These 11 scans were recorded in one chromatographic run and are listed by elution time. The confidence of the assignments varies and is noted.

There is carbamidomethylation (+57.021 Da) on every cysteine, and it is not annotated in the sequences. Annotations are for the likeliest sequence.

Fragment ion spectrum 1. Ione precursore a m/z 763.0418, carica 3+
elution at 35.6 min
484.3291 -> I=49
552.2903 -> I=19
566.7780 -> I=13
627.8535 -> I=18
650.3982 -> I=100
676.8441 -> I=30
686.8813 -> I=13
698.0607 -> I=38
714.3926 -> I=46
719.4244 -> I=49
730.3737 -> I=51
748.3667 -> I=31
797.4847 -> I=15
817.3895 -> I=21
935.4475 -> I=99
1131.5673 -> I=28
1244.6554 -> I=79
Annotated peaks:
* 484.3291 = y4
* 748.3667 = y6 +PS[Phospho]
* 676.8441 = y11^2
* 935.4475 = b8
* 1131.5673 = b10 +PV
* 1244.6554 = b11 +L
* 686.8813 = b12^2 +K
* 650.3982 = y6-H3PO4
* 817.3895 = y7-H3PO4
* 627.8535 = y11-H3PO4^2
* 730.3737 = parent-H3PO4^3
Proposed sequence: [Gln->pyro-Glu]-QEEKPKPDPVLKS[Phospho]PS[Phospho]PVLR (confidence 90%)
Molecular formula: C96H161N25O35P2
Taxon: Homo sapiens
Measured neutral mass: 2286.104 Da

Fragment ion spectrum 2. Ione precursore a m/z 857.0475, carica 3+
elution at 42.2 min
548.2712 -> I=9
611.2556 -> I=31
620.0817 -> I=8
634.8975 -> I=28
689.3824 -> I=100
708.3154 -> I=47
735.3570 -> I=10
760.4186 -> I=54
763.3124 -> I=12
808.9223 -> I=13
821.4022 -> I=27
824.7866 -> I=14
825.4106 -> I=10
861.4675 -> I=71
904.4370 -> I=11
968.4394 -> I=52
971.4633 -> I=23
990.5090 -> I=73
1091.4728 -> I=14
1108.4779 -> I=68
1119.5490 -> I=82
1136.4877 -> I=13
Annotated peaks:
* 689.3824 = y7
* 760.4186 = y8 +A
* 861.4675 = y9 +T
* 990.5090 = y10 +E
* 1119.5490 = y11 +E
* 708.3154 = b6
* 821.4022 = b7 +L
* 968.4394 = b8 +M[Oxidation]
* 904.4370 = b8-CH4SO
Proposed sequence: SFSKEELM[Oxidation]SS[Phospho]DLEETAGSTSIPK (confidence 55%); alternatively SFSKEELM[Oxidation]S[Phospho]SDLEETAGSTSIPK (confidence 35%)
The peaks do not settle the modification site.
Taxon: Homo sapiens
Measured neutral mass: 2568.121 Da

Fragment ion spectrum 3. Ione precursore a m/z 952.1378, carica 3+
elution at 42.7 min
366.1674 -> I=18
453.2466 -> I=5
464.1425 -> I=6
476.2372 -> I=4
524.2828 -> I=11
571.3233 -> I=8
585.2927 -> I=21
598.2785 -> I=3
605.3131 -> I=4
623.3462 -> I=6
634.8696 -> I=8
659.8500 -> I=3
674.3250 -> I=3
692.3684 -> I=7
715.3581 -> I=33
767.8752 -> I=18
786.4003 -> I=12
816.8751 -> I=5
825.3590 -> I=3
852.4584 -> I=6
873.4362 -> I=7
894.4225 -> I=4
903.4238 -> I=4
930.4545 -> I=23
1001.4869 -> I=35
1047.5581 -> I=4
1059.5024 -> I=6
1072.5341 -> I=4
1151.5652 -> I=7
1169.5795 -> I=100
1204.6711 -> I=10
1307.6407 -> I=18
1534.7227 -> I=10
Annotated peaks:
* 476.2372 = y4
* 715.3581 = y7 +PAA
* 786.4003 = y8 +A
* 873.4362 = y9 +S
* 930.4545 = y10 +G
* 1001.4869 = y11 +A
* 1072.5341 = y12 +A
* 1169.5795 = y13 +P
* 585.2927 = y13^2
* 816.8751 = y18^2
* 1151.5652 = y13-H2O
* 1534.7227 = y18-H3PO4
* 767.8752 = y18-H3PO4^2
* 1204.6711 = b15-H2O
* 453.2466 = internal-PAGGAV
Proposed sequence: LASVPAGGAVAVSAAPGS[Phospho]AAPAAGSAPAAAEEK (confidence 80%); alternatively LAS[Phospho]VPAGGAVAVSAAPGSAAPAAGSAPAAAEEK (confidence 5%); alternatively anything else (confidence 15%)
The peaks do not settle the modification site.
Taxon: Homo sapiens
Measured neutral mass: 2853.392 Da

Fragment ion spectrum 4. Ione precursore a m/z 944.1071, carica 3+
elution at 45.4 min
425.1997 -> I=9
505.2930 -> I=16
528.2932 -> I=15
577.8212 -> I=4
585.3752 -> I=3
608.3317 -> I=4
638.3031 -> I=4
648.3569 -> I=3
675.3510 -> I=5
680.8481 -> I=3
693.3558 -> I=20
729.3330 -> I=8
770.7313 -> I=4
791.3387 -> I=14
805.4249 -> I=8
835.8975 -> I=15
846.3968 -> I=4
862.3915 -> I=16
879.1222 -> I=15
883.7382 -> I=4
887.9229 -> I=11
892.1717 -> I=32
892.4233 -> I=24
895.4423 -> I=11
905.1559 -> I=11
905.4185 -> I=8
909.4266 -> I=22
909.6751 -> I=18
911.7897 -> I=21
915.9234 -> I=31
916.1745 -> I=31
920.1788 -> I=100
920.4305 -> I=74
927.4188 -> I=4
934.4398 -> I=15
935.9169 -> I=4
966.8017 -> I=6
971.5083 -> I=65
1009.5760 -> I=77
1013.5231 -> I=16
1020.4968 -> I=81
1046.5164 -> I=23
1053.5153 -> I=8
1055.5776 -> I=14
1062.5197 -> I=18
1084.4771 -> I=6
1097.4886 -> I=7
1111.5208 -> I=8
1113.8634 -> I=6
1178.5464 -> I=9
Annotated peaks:
* 585.3752 = y5
* 1009.5760 = y9
* 505.2930 = y9^2
* 1020.4968 = y19^2
* 425.1997 = b4
* 791.3387 = b7 +GKT[Phospho]
* 608.3317 = y11-H3PO4^2
* 971.5083 = y19-H3PO4^2
* 693.3558 = b7-H3PO4
* 862.3915 = b17-H3PO4^2
Proposed sequence: [Gln->pyro-Glu]-QDVVGKT[Phospho]PPSTTVGSHS[Phospho]PPETPVLTR (confidence 55%); alternatively anything else (confidence 45%)
Measured neutral mass: 2829.299 Da

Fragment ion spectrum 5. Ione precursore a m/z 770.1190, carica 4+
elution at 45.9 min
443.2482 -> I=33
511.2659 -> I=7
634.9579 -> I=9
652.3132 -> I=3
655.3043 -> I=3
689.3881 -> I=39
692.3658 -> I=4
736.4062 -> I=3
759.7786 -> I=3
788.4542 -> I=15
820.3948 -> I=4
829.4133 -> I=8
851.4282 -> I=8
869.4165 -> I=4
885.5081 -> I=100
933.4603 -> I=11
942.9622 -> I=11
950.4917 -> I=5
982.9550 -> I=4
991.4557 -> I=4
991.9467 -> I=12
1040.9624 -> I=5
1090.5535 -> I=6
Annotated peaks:
* 689.3881 = y6
* 788.4542 = y7 +V
* 885.5081 = y8 +P
* 443.2482 = y8^2
* 736.4062 = b6
* 851.4282 = b7 +D
* 950.4917 = b8 +V
* 511.2659 = b9^2 +A
* 933.4603 = b8-NH3
* 1090.5535 = b10-H3PO4
* 991.4557 = b18-H3PO4^2
Proposed sequence: VKEEHLDVAS[Phospho]PDKASS[Phospho]PELPVSVENIK (confidence 60%); alternatively VKEEHLDVAS[Phospho]PDKAS[Phospho]SPELPVSVENIK (confidence 15%); alternatively VKEEHLDVASPDKAS[Phospho]S[Phospho]PELPVSVENIK (confidence 10%)
The peaks do not settle the modification site.
Taxon: Homo sapiens
Measured neutral mass: 3076.447 Da

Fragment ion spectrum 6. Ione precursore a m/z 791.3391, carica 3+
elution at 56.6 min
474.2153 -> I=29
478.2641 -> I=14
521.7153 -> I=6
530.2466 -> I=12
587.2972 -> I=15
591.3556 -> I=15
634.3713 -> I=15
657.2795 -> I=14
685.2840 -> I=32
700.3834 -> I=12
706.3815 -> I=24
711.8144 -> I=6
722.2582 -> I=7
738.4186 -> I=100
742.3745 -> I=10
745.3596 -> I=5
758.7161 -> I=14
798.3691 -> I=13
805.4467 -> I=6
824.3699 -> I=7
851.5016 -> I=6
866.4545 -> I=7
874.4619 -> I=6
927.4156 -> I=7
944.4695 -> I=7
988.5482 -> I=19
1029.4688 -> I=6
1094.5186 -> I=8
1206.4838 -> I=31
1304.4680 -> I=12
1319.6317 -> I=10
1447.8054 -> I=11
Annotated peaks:
* 478.2641 = y4
* 591.3556 = y5 +I
* 706.3815 = y6 +D
* 805.4467 = y7 +V
* 685.2840 = b5
* 798.3691 = b6 +L
* 927.4156 = b7 +E
* 521.7153 = b8^2 +D
* 874.4619 = y8-H3PO4
* 657.2795 = y11-NH3^2
* 474.2153 = b4-H3PO4
* 587.2972 = b5-H3PO4
* 700.3834 = b6-H3PO4
* 944.4695 = b8-H3PO4
* 530.2466 = b9-H3PO4^2
Proposed sequence: [Gln->pyro-Glu]-QRS[Phospho]HILEDDENS[Phospho]VDISMLK (confidence 90%)
Molecular formula: C92H152N26O41P2S
Taxon: Homo sapiens
Measured neutral mass: 2370.995 Da

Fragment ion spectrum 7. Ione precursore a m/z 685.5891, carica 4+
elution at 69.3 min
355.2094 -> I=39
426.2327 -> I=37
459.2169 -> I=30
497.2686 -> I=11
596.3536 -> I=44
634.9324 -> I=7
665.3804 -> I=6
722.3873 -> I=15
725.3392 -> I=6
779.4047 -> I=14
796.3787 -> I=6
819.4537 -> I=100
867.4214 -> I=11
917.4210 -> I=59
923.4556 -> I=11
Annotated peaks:
* 596.3536 = y6
* 917.4210 = y9 +PGS[Phospho]
* 459.2169 = y9^2
* 426.2327 = b5
* 497.2686 = b6 +A
* 665.3804 = y7-H3PO4
* 722.3873 = y8-H3PO4
* 819.4537 = y9-H3PO4
Proposed sequence: [Acetyl]-AAAVAAPLAAGGEEAAATTSVPGS[Phospho]PGLPGR (confidence 60%); alternatively anything else (confidence 40%)
Measured neutral mass: 2738.327 Da

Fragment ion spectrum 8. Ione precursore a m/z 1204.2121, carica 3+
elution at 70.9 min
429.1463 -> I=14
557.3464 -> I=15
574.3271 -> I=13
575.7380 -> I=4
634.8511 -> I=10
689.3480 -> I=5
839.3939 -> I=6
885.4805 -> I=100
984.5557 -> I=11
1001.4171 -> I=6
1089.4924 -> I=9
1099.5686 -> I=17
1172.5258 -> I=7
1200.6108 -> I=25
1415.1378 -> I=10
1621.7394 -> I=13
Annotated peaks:
* 574.3271 = y6
* 689.3480 = y7 +D
* 885.4805 = y9 +PV
* 984.5557 = y10 +V
* 1099.5686 = y11 +D
* 1200.6108 = y12 +T
* 429.1463 = b4-H2O
Proposed sequence: [Acetyl]-MDSAGQDINLNS[Phospho]PNKGLLSDSMTDVPVDTGVAAR (confidence 30%); alternatively [Acetyl]-MDSAGQDINLNSPNKGLLS[Phospho]DSMTDVPVDTGVAAR (confidence 10%); alternatively [Acetyl]-MDSAGQDINLNSPNKGLLSDS[Phospho]MTDVPVDTGVAAR (confidence 10%); alternatively [Acetyl]-MDS[Phospho]AGQDINLNSPNKGLLSDSMTDVPVDTGVAAR (confidence 5%); alternatively anything else (confidence 45%)
The peaks do not settle the modification site.
Measured neutral mass: 3609.614 Da

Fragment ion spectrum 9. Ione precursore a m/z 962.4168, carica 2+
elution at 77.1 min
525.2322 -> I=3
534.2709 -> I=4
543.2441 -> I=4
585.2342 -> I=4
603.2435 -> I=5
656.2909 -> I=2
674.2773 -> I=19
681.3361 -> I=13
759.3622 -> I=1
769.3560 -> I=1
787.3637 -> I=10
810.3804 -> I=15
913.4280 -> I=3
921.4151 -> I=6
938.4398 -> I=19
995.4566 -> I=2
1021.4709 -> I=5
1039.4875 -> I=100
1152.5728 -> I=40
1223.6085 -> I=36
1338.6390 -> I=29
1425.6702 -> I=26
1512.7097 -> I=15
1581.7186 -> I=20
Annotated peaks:
* 534.2709 = y4
* 681.3361 = y5 +F
* 810.3804 = y6 +E
* 938.4398 = y7 +Q
* 1039.4875 = y8 +T
* 1152.5728 = y9 +I
* 1223.6085 = y10 +A
* 1338.6390 = y11 +D
* 1425.6702 = y12 +S
* 1512.7097 = y13 +S
* 921.4151 = y7-NH3
* 1021.4709 = y8-H2O
* 1581.7186 = y14-H3PO4
* 603.2435 = b6-H3PO4
* 674.2773 = b7-H3PO4
* 787.3637 = b8-H3PO4
* 913.4280 = parent-H3PO4^2
Proposed sequence: MLS[Phospho]SSDAITQEFMDLR (confidence 85%); alternatively MLSS[Phospho]SDAITQEFMDLR (confidence 10%)
The peaks do not settle the modification site.
Molecular formula: C77H127N20O31PS2
Taxon: Homo sapiens
Measured neutral mass: 1922.819 Da

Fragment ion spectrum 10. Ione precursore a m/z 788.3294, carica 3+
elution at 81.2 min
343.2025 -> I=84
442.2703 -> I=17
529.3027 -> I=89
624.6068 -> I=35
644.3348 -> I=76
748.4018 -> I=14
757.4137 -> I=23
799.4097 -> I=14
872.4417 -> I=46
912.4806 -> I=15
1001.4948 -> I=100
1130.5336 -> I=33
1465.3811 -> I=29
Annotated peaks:
* 343.2025 = y3 +APR
* 442.2703 = y4 +V
* 529.3027 = y5 +S
* 644.3348 = y6 +D
* 757.4137 = y7 +L
* 872.4417 = y8 +D
* 1001.4948 = y9 +E
* 1130.5336 = y10 +E
Proposed sequence: [Acetyl]-MLTDS[Phospho]GGGGTSFEEDLDSVAPR (confidence 30%); alternatively [Acetyl]-MLTDSGGGGTS[Phospho]FEEDLDSVAPR (confidence 30%); alternatively [Acetyl]-MLTDSGGGGT[Phospho]SFEEDLDSVAPR (confidence 15%); alternatively [Acetyl]-MLT[Phospho]DSGGGGTSFEEDLDSVAPR (confidence 15%)
The peaks do not settle the modification site.
Taxon: Homo sapiens
Measured neutral mass: 2361.966 Da

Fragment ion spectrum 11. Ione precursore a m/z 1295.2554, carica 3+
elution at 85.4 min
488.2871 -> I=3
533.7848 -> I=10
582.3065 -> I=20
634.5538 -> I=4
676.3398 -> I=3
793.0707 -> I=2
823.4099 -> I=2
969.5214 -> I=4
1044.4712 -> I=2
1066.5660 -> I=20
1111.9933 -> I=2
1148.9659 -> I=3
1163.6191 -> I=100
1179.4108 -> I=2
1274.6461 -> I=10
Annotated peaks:
* 488.2871 = y4
* 969.5214 = y8
* 1066.5660 = y9 +P
* 533.7848 = y9^2
* 1163.6191 = y10 +P
* 582.3065 = y10^2
* 1274.6461 = y11-NH3
* 676.3398 = internal-PPPQQQ
Proposed sequence: SVNEDDNPPS[Phospho]PIGGDMMDSLISQLQPPPQQQPFPK (confidence 30%); alternatively SVNEDDNPPSPIGGDMMDSLIS[Phospho]QLQPPPQQQPFPK (confidence 15%); alternatively SVNEDDNPPSPIGGDMMDS[Phospho]LISQLQPPPQQQPFPK (confidence 10%); alternatively anything else (confidence 45%)
The peaks do not settle the modification site.
Measured neutral mass: 3882.744 Da

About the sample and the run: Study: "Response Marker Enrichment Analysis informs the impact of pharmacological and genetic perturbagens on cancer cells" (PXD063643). The sample material stems from Homo sapiens. Recorded for this sample: strain: MV4-11; material: acute myeloid leukaemia cell line cells; health: acute myeloid leukaemia; treatment: cytarabine; dose: 2 µM; time: 24 h; extract: phosphopeptide enrichment (TiO2). The protein sample was treated with trypsin for digestion. Instrument used: Q Exactive.